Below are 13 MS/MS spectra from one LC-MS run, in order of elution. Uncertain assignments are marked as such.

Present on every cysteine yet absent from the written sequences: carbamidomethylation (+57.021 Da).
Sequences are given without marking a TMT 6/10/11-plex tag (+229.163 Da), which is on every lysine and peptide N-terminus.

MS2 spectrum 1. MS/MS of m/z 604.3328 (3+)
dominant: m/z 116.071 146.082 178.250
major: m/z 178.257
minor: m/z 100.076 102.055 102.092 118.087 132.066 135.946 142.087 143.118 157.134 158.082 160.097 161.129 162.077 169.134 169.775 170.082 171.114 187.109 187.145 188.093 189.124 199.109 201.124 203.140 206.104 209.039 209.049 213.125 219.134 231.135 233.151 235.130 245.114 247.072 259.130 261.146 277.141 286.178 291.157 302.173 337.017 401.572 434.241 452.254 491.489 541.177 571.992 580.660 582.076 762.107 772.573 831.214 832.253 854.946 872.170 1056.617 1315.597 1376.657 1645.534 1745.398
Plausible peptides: unidentified
Measured neutral mass: 1809.977 Da

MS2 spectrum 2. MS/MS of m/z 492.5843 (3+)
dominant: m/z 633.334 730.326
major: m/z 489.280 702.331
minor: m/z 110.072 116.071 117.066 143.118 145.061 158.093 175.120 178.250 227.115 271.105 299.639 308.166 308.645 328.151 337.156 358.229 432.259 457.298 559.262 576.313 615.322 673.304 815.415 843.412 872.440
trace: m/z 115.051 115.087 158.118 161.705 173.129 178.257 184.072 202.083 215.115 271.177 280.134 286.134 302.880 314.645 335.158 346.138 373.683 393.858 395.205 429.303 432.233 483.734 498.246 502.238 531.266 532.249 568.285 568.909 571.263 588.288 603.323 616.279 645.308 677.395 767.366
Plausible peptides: unknown
Measured neutral mass: 1474.731 Da

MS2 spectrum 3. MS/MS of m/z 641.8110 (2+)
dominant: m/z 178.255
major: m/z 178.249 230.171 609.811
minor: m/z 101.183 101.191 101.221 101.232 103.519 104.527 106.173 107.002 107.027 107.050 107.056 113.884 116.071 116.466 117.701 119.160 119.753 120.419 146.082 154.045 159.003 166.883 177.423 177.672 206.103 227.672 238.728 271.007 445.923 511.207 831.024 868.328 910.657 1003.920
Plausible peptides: unassigned
Measured neutral mass: 1281.607 Da

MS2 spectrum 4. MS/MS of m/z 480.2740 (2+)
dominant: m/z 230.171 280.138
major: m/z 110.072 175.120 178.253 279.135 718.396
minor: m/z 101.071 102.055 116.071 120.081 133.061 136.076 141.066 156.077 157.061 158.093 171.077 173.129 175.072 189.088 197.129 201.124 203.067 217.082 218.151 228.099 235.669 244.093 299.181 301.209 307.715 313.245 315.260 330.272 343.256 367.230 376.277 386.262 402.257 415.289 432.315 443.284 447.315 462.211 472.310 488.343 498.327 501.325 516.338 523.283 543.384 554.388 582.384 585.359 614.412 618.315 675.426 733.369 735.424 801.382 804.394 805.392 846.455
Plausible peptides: unidentified
Measured neutral mass: 958.533 Da

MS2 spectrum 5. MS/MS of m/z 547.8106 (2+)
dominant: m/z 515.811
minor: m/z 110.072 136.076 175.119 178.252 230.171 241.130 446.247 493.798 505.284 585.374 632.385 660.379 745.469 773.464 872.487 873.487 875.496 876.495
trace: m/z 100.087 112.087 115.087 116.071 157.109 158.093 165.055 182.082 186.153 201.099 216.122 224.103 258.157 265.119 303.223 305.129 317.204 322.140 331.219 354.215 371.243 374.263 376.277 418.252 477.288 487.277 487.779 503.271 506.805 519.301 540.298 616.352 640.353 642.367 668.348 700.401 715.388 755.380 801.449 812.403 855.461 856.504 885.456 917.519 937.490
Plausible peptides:
* TDTIIM[Oxidation]R (fair, 75%)
* other (speculative, 25%)
Measured neutral mass: 1093.607 Da
Interpreted peaks: 175.12 -> y1, 331.22 -> b1, 446.25 -> b2, 660.38 -> b4, 773.46 -> b5, 157.11 -> y1-H2O, 158.09 -> y1-NH3, 258.16 -> y2-CH4SO, 305.13 -> y2-NH3, 371.24 -> y3-CH4SO, 585.37 -> y5-CH4SO, 700.40 -> y6-CH4SO, 642.37 -> b4-H2O, 856.50 -> b6-CH4SO, 303.22 -> a1, 418.25 -> a2, 519.30 -> a3, 632.39 -> a4, 745.47 -> a5, 515.81 -> prec-CH4SO^2+, 112.09 -> Imm-R-NH3, 230.17 -> intact tag

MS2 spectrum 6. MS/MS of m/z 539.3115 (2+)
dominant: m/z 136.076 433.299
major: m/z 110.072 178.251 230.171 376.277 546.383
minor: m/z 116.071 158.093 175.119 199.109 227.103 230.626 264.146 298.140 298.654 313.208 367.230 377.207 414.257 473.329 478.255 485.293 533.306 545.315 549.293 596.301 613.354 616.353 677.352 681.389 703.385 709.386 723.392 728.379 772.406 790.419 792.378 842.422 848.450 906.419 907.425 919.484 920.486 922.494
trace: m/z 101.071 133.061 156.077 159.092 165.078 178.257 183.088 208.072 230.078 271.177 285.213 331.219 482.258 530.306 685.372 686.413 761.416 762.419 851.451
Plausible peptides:
* SLDASSLR (good, 85%)
* other (speculative, 15%)
Modifications: only the fixed ones; Chemical formula: C42[13C]4H81N12[15N]O16; Intensity explained: 21%; Bond coverage: 6 of 7; Taxon: Desulfitobacterium hafniense; Measured neutral mass: 1076.608 Da
Interpreted peaks: 175.12 -> y1, 533.31 -> y5, 761.42 -> y7, 545.32 -> b3, 616.35 -> b4, 703.39 -> b5, 790.42 -> b6, 158.09 -> y1-NH3, 271.18 -> y2-NH3, 685.37 -> b5-H2O, 772.41 -> b6-H2O, 762.42 -> a6, 530.31 -> prec-H2O^2+, 230.17 -> intact tag

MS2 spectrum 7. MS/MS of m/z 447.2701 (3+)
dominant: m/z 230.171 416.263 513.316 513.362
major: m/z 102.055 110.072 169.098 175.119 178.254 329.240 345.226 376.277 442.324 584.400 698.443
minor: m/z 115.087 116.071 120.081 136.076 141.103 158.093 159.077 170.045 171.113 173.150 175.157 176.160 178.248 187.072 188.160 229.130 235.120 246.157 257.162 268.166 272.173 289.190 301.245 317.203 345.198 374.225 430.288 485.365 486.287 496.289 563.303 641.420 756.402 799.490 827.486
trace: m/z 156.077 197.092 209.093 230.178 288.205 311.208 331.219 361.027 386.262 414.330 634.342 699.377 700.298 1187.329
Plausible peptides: not identified
Measured neutral mass: 1338.788 Da

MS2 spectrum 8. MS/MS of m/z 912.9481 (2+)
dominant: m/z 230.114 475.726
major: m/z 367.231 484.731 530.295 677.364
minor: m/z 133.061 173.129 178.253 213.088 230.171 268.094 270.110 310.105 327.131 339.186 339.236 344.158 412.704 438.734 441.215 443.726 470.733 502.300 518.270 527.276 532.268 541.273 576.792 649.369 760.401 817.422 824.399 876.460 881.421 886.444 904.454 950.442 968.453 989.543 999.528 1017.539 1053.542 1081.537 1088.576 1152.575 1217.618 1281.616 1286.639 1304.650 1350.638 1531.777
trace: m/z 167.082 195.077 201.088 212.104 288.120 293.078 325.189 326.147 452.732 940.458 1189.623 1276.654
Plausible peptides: none found
Measured neutral mass: 1823.882 Da

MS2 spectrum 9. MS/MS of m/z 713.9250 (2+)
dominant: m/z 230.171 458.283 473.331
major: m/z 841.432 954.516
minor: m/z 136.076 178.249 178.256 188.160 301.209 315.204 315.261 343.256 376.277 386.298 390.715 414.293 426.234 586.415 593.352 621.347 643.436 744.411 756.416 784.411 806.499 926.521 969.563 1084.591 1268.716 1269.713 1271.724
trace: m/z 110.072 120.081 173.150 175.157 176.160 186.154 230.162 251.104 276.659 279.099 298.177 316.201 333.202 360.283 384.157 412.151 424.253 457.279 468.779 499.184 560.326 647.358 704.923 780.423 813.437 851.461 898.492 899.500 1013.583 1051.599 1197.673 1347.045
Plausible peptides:
* LDYYGLPK (firm, 99%)
Modifications: only the fixed ones; Chemical formula: C63[13C]8H109N11[15N]2O17; Intensity explained: 71%; Bond coverage: 7 of 7; Taxon: Desulfitobacterium hafniense; Measured neutral mass: 1425.835 Da
Interpreted peaks: 376.28 -> y1, 473.33 -> y2, 586.42 -> y3, 643.44 -> y4, 806.50 -> y5, 969.56 -> y6, 1084.59 -> y7, 343.26 -> b1, 458.28 -> b2, 621.35 -> b3, 784.41 -> b4, 841.43 -> b5, 954.52 -> b6, 315.26 -> a1, 593.35 -> a3, 756.42 -> a4, 813.44 -> a5, 926.52 -> a6, 704.92 -> prec-H2O^2+, 251.10 -> DY-CO internal, 279.10 -> DY internal, 384.16 -> YYG internal, 499.18 -> DYYG internal, 136.08 -> Imm-Y, 230.17 -> intact tag

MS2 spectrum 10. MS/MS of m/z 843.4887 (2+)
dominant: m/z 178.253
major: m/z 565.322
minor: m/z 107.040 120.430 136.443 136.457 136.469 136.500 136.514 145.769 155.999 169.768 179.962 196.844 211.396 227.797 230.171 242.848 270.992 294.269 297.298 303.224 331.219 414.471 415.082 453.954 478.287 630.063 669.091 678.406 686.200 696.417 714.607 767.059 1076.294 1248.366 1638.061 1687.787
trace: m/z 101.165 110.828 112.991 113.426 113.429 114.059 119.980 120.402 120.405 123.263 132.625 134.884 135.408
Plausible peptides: not identified
Measured neutral mass: 1684.963 Da

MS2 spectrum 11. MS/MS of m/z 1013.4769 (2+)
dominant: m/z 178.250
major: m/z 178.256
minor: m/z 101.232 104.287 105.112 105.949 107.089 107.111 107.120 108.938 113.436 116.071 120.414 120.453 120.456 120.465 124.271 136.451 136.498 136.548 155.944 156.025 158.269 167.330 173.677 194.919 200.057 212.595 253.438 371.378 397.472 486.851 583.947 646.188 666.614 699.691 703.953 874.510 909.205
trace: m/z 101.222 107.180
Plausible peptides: not identified
Measured neutral mass: 2024.939 Da

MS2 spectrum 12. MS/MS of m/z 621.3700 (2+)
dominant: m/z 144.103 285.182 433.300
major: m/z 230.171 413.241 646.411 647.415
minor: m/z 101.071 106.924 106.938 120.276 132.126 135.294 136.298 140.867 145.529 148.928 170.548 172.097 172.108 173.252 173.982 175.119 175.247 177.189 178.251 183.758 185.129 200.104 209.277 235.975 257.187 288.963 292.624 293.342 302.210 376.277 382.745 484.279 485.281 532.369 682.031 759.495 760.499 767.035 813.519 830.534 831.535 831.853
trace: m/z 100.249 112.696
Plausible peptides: no confident match
Measured neutral mass: 1240.725 Da

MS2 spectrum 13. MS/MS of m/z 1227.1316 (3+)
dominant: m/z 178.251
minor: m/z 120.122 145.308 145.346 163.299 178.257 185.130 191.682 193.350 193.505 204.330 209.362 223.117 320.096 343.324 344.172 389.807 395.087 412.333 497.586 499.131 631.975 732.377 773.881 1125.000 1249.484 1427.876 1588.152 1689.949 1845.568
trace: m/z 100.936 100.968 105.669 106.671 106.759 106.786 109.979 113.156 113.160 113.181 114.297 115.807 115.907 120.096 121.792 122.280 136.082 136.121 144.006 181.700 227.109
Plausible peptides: unknown
Measured neutral mass: 3678.373 Da

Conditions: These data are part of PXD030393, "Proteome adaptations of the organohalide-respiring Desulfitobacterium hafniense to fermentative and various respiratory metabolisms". The sample was obtained from Desulfitobacterium hafniense DCB-2. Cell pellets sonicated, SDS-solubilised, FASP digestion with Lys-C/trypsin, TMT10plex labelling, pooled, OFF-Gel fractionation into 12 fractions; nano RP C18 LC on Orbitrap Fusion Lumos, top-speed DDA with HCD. Sample conditions: strain: DCB-2; material: cells; extract: OFF-Gel peptide fraction; fraction: 04. enzyme=trypsin. Fragment spectra were generated by HCD and measured on Orbitrap Fusion Lumos.